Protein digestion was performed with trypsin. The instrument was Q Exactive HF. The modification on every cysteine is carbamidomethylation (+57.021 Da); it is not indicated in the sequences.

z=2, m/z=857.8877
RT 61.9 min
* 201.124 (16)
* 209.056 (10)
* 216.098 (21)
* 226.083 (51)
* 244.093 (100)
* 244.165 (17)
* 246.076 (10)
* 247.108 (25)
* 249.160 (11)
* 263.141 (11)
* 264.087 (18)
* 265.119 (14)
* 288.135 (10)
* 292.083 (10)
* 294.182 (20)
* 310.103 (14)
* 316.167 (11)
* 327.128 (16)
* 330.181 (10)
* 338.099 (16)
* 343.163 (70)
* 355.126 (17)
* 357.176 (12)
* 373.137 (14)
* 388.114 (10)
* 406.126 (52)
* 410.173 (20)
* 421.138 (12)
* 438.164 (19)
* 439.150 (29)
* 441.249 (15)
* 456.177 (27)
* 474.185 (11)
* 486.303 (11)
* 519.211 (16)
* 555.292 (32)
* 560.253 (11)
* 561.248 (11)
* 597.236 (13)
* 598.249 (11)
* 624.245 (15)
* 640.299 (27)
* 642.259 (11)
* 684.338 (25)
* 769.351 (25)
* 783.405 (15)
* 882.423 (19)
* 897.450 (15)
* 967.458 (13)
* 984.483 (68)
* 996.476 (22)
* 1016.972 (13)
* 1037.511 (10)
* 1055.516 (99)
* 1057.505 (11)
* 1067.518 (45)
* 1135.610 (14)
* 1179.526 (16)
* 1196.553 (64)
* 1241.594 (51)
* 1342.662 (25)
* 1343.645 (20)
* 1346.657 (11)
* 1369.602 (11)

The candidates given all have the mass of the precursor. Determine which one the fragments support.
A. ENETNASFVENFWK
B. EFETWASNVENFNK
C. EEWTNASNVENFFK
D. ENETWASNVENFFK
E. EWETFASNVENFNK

(D)

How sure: secure, 99%
Matched peaks: 294.182 y2 | 441.249 y3 | 555.292 y4 | 684.338 y5 | 783.405 y6 | 897.450 y7 | 984.483 y8 | 1055.516 y9 | 1241.594 y10 | 1342.662 y11 | 244.093 b2 | 373.137 b3 | 474.185 b4 | 967.458 y8-NH3 | 1037.511 y9-H2O | 226.083 b2-H2O | 355.126 b3-H2O | 456.177 b4-H2O | 642.259 b5-H2O | 216.098 a2 | 288.135 int. TW | 343.163 int. NVE